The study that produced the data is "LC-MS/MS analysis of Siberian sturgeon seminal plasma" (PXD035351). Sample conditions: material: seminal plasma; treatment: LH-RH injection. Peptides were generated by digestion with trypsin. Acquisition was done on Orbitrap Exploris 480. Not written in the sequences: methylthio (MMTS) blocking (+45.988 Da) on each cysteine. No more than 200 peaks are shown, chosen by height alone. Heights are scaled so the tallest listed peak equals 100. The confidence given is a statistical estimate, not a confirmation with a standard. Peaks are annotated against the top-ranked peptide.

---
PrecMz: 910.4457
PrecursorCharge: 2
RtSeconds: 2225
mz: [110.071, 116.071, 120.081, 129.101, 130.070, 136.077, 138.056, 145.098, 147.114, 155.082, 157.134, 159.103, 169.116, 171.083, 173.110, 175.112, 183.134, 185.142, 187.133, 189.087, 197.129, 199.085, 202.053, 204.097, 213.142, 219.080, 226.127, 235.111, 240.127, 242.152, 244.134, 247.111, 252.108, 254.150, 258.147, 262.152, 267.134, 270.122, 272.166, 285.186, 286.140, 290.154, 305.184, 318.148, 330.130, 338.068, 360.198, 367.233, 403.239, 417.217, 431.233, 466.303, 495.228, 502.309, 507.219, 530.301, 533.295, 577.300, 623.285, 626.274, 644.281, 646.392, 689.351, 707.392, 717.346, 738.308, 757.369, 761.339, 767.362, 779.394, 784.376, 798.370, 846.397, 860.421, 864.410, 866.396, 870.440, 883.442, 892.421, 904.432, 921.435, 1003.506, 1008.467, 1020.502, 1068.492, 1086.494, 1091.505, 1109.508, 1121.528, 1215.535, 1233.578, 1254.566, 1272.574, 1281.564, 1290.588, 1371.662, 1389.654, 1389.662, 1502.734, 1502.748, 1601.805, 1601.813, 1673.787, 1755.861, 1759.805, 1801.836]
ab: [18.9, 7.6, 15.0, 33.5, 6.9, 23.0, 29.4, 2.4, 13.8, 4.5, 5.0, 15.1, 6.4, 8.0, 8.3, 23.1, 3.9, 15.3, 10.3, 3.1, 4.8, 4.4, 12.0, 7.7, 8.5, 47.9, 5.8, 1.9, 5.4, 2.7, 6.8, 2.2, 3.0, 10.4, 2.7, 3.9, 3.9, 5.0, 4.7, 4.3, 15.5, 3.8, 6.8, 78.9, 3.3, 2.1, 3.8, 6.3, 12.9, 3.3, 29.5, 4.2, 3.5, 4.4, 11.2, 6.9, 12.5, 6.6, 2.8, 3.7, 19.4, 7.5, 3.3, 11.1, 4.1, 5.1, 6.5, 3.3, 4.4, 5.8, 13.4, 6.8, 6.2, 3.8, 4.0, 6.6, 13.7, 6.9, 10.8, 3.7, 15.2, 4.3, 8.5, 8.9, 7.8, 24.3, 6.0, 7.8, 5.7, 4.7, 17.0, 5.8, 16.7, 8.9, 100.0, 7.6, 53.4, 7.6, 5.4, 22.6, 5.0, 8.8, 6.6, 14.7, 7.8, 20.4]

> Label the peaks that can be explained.
- imm H, 110.071
- imm F, 120.081
- imm Y, 136.077
- b2-CH4SO, 155.082
- internal ST, 189.087
- b2, 219.080
- internal M(ox)V, 247.111
- b3-CH4SO, 254.150
- a3, 290.154
- b3, 318.148
- internal M(ox)VL, 360.198
- b4-CH4SO, 367.233
- a4, 403.239
- b4, 431.233
- b5-CH4SO, 466.303
- a5, 502.309
- y4, 507.219
- b5, 530.301
- y5-H2O, 626.274
- y5, 644.281
- b13-NH3^2, 717.346
- y6, 757.369
- y9-H2O, 1068.492
- y9, 1086.494
- y10, 1233.578
- y11-H2O, 1272.574
- y11, 1290.588
- y12, 1389.654
- y13, 1502.734
- y14, 1601.805

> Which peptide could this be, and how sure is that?
AM(ox)VLVGFSQNLHHSTY [confident]

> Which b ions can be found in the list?
b2, b3, b4 and b5.